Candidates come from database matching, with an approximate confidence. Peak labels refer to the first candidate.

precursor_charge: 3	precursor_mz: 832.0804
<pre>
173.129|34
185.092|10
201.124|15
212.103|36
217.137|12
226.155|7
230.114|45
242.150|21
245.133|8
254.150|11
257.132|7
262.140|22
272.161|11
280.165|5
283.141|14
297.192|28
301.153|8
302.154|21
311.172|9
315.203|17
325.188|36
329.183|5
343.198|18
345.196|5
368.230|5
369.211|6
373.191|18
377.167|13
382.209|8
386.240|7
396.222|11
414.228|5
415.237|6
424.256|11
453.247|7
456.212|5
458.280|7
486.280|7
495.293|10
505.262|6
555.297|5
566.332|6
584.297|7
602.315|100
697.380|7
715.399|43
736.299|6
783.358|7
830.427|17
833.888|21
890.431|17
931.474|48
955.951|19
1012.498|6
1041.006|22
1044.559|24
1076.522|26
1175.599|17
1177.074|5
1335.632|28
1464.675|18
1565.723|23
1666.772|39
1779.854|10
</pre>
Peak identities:
- 262.140: y2
- 377.167: y3
- 505.262: y4
- 602.315: y5
- 830.427: y7
- 931.474: y8
- 1044.559: y9
- 1175.599: y10
- 1335.632: y11
- 1464.675: y12
- 1565.723: y13
- 783.358: y13++
- 1666.772: y14
- 833.888: y14++
- 890.431: y15++
- 955.951: y16++
- 1012.498: y17++
- 1041.006: y18++
- 1076.522: y19++
- 230.114: b3
- 343.198: b4
- 212.103: b3-H2O
- 325.188: b4-H2O
- 396.222: b5-H2O
- 453.247: b6-H2O
- 566.332: b7-H2O
- 315.203: a4
- 173.129: internal SI-CO
- 201.124: internal SI
- 217.137: internal LM-CO
- 226.155: internal PK
- 242.150: internal IAG
- 245.133: internal LM
- 254.150: internal ASI-H2O
- 272.161: internal ASI
- 302.154: internal GLM
- 329.183: internal SIAG
- 373.191: internal AGLM
- 415.237: internal GLMI
- 456.212: internal PKDD
Interpretation: AASIAGLMITTEC(cam)MITDLPKDDK, firm
Monoisotopic mass: 2493.2165 Da
Mass error: +1.2 ppm
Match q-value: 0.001
Protein match: Chaperonin GroEL (groEL, Q7MAZ7)
Protein positions: 507-529
Protein's organism: Photorhabdus laumondii
Termini: one end was not made by the enzyme
Residues the ladder does not order: A1-S3, D17-L18, D22-K23

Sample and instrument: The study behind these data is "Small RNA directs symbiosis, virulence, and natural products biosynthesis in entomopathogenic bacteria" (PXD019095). The sample under study is from Photorhabdus laumondii. The digesting enzyme was trypsin. The peptides were measured on Q Exactive.